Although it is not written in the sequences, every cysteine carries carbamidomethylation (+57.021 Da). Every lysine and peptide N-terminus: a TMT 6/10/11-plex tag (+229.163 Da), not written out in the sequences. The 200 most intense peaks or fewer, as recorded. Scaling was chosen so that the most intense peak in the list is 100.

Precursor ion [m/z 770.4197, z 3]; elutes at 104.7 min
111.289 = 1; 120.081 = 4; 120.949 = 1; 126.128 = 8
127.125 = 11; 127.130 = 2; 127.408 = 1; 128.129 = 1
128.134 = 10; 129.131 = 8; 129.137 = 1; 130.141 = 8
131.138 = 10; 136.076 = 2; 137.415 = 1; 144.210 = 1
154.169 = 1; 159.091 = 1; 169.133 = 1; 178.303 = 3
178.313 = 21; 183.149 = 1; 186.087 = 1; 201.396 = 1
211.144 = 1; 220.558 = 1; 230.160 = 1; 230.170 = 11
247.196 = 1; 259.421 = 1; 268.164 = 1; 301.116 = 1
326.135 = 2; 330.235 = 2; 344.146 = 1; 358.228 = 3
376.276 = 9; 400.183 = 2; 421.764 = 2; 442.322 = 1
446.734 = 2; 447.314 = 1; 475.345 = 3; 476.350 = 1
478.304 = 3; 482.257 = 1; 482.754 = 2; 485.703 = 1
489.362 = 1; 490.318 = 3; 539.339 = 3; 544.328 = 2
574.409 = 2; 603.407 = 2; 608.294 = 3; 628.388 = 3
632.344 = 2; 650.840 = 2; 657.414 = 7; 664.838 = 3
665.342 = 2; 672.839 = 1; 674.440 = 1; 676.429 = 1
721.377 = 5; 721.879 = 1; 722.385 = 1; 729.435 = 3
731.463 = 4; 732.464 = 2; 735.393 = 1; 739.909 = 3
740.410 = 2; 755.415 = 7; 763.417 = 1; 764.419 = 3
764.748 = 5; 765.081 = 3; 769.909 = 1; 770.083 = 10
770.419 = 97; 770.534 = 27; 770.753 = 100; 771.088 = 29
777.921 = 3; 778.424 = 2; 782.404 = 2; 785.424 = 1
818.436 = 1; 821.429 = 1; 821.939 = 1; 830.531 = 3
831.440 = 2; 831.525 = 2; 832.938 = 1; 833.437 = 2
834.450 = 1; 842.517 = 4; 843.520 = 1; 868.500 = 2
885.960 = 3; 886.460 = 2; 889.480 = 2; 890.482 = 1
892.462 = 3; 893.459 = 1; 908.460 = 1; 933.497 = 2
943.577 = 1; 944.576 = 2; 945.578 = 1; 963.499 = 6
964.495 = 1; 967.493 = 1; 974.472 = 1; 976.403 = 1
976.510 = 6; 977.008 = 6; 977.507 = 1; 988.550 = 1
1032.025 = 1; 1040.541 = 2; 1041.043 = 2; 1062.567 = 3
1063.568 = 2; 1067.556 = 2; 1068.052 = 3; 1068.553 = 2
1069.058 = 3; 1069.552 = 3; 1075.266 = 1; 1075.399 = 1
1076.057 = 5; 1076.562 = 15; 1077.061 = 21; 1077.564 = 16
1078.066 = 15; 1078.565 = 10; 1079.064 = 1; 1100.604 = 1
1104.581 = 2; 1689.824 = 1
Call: no confident match

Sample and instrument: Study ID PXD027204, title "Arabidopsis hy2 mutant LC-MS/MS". The sample originates from Arabidopsis thaliana. Recorded for this sample: strain: Col-4; material: seedlings; genotype: wild type; medium: half-strength Murashige and Skoog, 1% sucrose, agar; fraction: 5. Digestion protease: trypsin. The instrument in this experiment was Orbitrap Fusion Lumos; ions were fragmented by HCD.